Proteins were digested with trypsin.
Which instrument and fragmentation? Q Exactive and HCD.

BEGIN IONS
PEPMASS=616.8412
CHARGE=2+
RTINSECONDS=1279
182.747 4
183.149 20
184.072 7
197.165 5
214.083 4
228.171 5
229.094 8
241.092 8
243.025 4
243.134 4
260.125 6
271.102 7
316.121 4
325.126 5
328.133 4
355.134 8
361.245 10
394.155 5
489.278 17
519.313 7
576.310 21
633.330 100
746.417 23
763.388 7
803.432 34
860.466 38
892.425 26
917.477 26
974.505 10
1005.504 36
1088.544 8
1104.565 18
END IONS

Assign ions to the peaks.
361.245 -> y3 | 519.313 -> y5 | 763.388 -> y7 | 892.425 -> y8 | 1005.504 -> y9 | 1104.565 -> y10 | 228.171 -> b2 | 260.125 -> SAT internal

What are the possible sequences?
KVIEEDSATLK - very high